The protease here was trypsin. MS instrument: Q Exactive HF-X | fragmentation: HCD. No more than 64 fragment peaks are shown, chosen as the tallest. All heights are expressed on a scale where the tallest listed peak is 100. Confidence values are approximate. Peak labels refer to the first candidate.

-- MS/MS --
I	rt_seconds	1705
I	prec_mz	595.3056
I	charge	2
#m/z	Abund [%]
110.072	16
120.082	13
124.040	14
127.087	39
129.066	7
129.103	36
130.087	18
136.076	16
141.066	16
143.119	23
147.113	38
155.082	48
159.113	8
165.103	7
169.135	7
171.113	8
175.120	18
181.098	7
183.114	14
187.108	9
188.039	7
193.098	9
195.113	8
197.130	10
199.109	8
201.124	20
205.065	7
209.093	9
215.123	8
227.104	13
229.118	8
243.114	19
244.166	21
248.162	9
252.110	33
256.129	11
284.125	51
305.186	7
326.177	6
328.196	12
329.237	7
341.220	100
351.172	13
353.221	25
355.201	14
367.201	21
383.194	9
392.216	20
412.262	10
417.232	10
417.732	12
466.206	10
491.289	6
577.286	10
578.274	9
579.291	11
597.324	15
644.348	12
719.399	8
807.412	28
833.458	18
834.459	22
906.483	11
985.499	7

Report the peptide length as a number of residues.
It contains 11 residues.

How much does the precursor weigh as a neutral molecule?
1188.597 Da; that is (m/z − 1.00728) times 2.

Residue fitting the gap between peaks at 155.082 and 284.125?
Taking the difference yields 129.043, in agreement with glutamine (Q) with deamidation, residue mass 129.043.

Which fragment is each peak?
147.11 is y(1), 244.17 is y(2), 341.22 is y(3), 412.26 is y(4), 644.35 is y(6), 807.41 is y(7), 906.48 is y(8), 155.08 is b(2), 284.13 is b(3), 383.19 is b(4), 129.10 is y(1)-H2O, 130.09 is y(1)-NH3, 127.09 is a(2), 256.13 is a(3), 355.20 is a(4), 136.08 is immonium Y

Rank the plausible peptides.
- GPQ(deam)VYTMAPPK - 0.99

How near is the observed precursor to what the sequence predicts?
The calculated value is m/z 595.2997, and the resulting error is +9.9 ppm.